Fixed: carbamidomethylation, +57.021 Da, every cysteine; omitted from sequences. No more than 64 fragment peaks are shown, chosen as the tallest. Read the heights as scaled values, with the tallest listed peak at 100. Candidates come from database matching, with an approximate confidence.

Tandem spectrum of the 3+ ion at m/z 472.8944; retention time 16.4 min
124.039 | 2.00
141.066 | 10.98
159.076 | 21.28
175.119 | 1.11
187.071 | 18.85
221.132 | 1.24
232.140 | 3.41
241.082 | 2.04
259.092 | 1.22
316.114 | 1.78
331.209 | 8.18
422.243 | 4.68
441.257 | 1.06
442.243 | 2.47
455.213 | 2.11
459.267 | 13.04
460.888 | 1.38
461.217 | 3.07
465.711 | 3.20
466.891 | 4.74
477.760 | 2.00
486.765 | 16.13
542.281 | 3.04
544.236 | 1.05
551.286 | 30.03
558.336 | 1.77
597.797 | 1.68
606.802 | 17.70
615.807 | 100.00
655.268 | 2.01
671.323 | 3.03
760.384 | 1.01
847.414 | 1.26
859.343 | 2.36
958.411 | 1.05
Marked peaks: 175.12: y1+ +R | 232.14: y2+ +G | 331.21: y3+ +V | 459.27: y4+ +Q | 558.34: y5+ +V | 422.24: y7++ +RE | 486.77: y8++ +E | 551.29: y9++ +E | 615.81: y10++ +E | 187.07: b2+ +GE | 316.11: b3+ +E | 859.34: b7+ | 958.41: b8+ +V | 441.26: y4-H2O+ | 442.24: y4-NH3+ | 477.76: y8-H2O++ | 542.28: y9-H2O++ | 606.80: y10-H2O++ | 671.32: y11-H2O++ | 159.08: a2+ | 466.89: p-H2O+++ | 241.08: int(EE-H2O) | 259.09: int(EE) | 544.24: int(EEER)
Match: GEEEEREVQVGR
Posterior probability: 99%
Runners-up: none
Mass error: -1.9 ppm | Explained intensity: 90% | Neutral mass: 1415.661 Da | Residues whose order the peaks leave open: G1-E2, R6-E7

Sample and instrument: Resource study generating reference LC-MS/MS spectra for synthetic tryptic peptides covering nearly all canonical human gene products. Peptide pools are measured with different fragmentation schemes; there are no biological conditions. Sample conditions: run type: standard. Which fragmentation method? HCD. Origin: chemical peptide synthesis.